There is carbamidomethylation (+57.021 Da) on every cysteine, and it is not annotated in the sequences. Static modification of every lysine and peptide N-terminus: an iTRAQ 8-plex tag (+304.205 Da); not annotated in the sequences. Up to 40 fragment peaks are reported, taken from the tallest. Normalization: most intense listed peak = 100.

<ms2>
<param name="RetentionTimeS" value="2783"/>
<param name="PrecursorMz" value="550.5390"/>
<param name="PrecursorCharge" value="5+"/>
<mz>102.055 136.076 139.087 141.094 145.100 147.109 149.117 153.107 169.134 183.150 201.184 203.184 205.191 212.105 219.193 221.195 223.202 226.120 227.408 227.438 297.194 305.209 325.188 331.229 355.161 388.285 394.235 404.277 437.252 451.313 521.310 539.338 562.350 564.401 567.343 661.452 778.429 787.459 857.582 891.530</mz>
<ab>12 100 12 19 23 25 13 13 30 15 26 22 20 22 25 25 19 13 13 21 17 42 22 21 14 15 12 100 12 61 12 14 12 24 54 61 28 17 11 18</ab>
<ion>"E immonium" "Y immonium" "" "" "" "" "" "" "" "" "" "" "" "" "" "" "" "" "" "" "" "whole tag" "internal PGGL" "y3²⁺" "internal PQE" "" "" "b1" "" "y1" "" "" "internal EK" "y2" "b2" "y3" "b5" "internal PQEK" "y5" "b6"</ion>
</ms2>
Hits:
* VYPGGLLTPQEKPVPLK (prob. 99%)
Mods: only the fixed ones
Precursor mass error: -4.8 ppm
Backbone bonds with an ion: 8 of 16
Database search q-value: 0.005
From protein: von Willebrand factor A domain-containing protein 5A (VWA5A, A0A452FAR3)
Observed mass: 2747.659 Da
Residues the ladder does not order: P3-G5, L7-K12, P13-V14

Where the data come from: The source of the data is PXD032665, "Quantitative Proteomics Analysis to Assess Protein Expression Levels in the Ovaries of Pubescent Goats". The biological source of the sample is Capra hircus. Sample conditions: strain: Anhui white goat; material: ovary; itraq mix: prepubertal and pubertal ovaries. Cleavage enzyme: trypsin. Measurements were performed with Q Exactive HF as the instrument.